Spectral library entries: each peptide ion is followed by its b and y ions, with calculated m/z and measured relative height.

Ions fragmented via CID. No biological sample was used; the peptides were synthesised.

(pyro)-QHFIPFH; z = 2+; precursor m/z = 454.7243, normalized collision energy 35
156.077=120 [y1] 249.098=230 [b2] 303.145=20 [y2] 396.167=420 [b3] 399.208=10 [y6++] 400.198=1000 [y3] 509.251=540 [b4] 513.282=150 [y4]
660.350=230 [y5] 753.372=60 [b6]

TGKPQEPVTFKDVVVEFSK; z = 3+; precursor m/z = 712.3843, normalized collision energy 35
287.171=20 [b3] 354.700=20 [y6++] 381.213=30 [y3] 510.256=20 [y4] 525.795=20 [y9++] 599.329=20 [y10++] 607.332=10 [b11++] 609.324=30 [y5]
641.325=40 [b6] 649.853=40 [y11++] 664.846=20 [b12++] 747.914=80 [y13++] 763.914=20 [b14++] 807.461=40 [y7] 812.435=20 [y14++] 813.448=20 [b15++]
837.446=30 [b8] 876.464=10 [y15++] 877.970=20 [b16++] 922.488=110 [y8] 924.991=1000 [y16++] 938.494=30 [b9] 951.504=20 [b17++] 1050.583=20 [y9]
1085.563=30 [b10] 1197.651=10 [y10] 1494.820=20 [y13]

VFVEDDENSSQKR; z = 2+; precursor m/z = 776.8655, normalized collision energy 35
247.144=150 [b2] 303.214=60 [y2] 346.213=90 [b3] 360.193=20 [y6++] 424.715=40 [y7++] 431.272=60 [y3] 475.255=40 [b4] 482.228=90 [y8++]
518.305=130 [y4] 539.742=140 [y9++] 590.282=90 [b5] 604.263=310 [y10++] 605.337=240 [y5] 653.797=1000 [y11++] 689.810=30 [b12++] 705.309=80 [b6]
719.379=310 [y6] 727.331=410 [y12++] 834.352=40 [b7] 848.422=420 [y7] 948.395=30 [b8] 963.449=460 [y8] 1035.427=20 [b9] 1078.476=500 [y9]
1207.519=400 [y10] 1250.517=20 [b11] 1306.587=270 [y11] 1378.612=30 [b12] 1453.655=10 [y12]

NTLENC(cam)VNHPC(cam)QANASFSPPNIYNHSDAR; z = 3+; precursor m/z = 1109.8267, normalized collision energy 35
448.215=40 [y4] 458.225=20 [b4] 541.738=10 [b9++] 545.257=30 [y9++] 572.267=20 [b5] 585.274=90 [y5] 593.784=60 [y10++] 642.310=850 [y11++]
670.280=30 [b11++] 685.826=170 [y12++] 699.317=140 [y6] 732.298=20 [b6] 734.309=20 [b12++] 759.360=40 [y13++] 769.827=40 [b13++] 802.876=90 [y14++]
826.849=30 [b14++] 831.367=40 [b7] 838.395=50 [y15++] 862.380=400 [y7] 895.416=80 [y16++] 905.883=40 [b16++] 930.935=70 [y17++] 945.409=60 [b8]
975.464=90 [y8] 979.418=30 [b17++] 994.964=50 [y18++] 1022.934=120 [b18++] 1071.460=70 [b19++] 1074.979=70 [y19++] 1082.468=310 [b9] 1089.507=70 [y9]
1123.506=210 [y20++] 1177.008=20 [b21++] 1179.521=40 [b10] 1186.560=280 [y10] 1192.035=170 [y21++] 1233.550=100 [b22++] 1249.057=70 [y22++] 1283.613=1000 [y11]
1298.591=70 [y23++] 1339.552=40 [b11] 1370.645=310 [y12] 1372.103=180 [b24++] 1378.606=110 [y24++] 1435.628=250 [y25++] 1440.632=100 [b25++] 1467.610=50 [b12]
1484.148=20 [b26++] 1500.149=200 [y26++] 1517.713=120 [y13] 1538.647=100 [b13] 1541.662=690 [b27++] 1556.691=90 [y27++] 1577.181=50 [b28++] 1604.745=90 [y14]
1607.215=20 [y28++] 1652.690=50 [b14] 1675.782=30 [y15] 1723.728=50 [b15] 1789.825=10 [y16] 1810.760=30 [b16] 1957.828=80 [b17]

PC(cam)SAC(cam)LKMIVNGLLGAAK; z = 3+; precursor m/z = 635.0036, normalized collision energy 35
218.150=40 [y2] 230.150=70 [y5++] 258.091=140 [b2] 289.187=30 [y3] 345.123=60 [b3] 346.208=140 [y4] 372.224=20 [y8++] 409.188=40 [b7++]
416.160=60 [b4] 421.758=10 [y9++] 459.293=160 [y5] 474.709=150 [b8++] 478.300=10 [y10++] 531.251=170 [b9++] 543.821=50 [y11++] 572.377=110 [y6]
576.190=100 [b5] 580.785=140 [b10++] 607.868=280 [y12++] 629.398=190 [y7] 664.410=60 [y13++] 666.317=50 [b12++] 689.275=310 [b6] 722.859=110 [b13++]
743.441=560 [y8] 744.425=390 [y14++] 779.401=110 [b14++] 807.912=50 [b15++] 817.370=190 [b7] 823.460=1000 [y16++] 842.509=570 [y9] 843.430=310 [b16++]
878.949=40 [b17++] 903.475=520 [y17++] 948.410=60 [b8] 955.594=260 [y10] 1061.494=30 [b9] 1086.634=200 [y11] 1160.562=20 [b10] 1214.729=20 [y12]